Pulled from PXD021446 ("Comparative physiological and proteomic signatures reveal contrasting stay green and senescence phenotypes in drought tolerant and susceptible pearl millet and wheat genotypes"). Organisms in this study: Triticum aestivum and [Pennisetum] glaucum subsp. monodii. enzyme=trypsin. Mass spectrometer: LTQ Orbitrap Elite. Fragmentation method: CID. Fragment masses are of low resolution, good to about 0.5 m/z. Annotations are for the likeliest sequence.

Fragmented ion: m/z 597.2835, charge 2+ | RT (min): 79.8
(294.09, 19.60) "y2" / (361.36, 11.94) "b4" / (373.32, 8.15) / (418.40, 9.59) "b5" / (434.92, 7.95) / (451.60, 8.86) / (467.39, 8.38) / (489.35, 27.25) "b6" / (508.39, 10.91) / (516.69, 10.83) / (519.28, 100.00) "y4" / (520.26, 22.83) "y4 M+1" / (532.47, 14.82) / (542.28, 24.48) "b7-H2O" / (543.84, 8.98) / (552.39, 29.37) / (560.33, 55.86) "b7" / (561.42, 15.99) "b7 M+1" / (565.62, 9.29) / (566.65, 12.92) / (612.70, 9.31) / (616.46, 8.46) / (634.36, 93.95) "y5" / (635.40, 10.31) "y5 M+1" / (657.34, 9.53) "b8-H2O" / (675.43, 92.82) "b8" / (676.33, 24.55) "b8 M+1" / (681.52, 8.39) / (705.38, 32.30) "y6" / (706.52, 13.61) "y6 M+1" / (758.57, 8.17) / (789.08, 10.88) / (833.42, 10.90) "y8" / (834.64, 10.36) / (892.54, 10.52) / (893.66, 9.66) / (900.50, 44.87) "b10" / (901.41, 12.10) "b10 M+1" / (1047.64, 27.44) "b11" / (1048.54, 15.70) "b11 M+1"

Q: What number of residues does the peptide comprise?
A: Number of residues: 12.

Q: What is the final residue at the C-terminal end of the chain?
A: Glutamine (Q).

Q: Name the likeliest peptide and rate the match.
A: FGGVGAADPQFQ - 99%